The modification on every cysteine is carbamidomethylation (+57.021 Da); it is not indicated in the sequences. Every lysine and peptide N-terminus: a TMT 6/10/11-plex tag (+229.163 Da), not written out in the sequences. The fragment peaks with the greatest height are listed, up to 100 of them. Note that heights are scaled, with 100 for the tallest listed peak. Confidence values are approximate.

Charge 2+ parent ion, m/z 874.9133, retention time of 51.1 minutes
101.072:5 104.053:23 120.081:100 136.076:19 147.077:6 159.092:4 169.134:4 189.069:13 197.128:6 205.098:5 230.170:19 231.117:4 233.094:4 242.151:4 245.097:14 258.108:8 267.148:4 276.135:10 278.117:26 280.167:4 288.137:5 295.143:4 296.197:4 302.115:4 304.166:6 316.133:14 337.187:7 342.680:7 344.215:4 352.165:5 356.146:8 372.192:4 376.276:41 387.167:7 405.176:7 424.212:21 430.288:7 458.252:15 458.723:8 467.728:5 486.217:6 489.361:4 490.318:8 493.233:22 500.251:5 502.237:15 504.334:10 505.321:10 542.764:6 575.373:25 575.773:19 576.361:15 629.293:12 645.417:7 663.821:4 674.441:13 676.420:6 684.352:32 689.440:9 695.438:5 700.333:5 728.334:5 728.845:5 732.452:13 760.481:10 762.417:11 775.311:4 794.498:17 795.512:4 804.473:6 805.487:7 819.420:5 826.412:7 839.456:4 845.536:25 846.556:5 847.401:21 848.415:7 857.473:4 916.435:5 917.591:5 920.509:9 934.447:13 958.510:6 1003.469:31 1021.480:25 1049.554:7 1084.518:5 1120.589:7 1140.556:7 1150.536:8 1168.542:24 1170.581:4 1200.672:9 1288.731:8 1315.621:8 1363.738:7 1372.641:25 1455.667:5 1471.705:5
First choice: NNPEYSSFFGVMGA
Est. probability: 99%
Mods: only the fixed ones
Mass error: +2.4 ppm
Cleavages seen: 10 of 13
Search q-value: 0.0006
Order not shown by the fragments: P3-E4, Y5-S6, G13-A14
Assignments:
120.08: Imm-F
684.35: b4
1003.47: b7-18
278.12: y3
1372.64: b10
1021.48: b7
1168.54: b8
104.05: Imm-M
136.08: Imm-Y
230.17: tag ion
458.25: b2
934.45: b6
1315.62: b9
1150.54: b8-18
1140.56: a8
147.08: y2
304.17: int. FGV
916.44: b6-18
1471.71: b11
352.17: int. FFG
728.33: y7
288.14: int. GVM
344.22: b1

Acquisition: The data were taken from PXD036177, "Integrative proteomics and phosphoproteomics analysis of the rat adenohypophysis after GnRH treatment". In terms of species, the sample is from Rattus norvegicus. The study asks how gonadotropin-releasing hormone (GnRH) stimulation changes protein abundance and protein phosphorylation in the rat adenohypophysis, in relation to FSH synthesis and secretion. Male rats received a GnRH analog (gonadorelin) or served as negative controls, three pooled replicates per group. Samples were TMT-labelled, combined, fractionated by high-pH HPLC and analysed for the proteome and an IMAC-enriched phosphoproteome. Sample details: material: adenohypophysis; multiplexed conditions: negative control and GnRH (gonadorelin) treated. The digesting enzyme was trypsin. Instrument and fragmentation method: Q Exactive HF, HCD.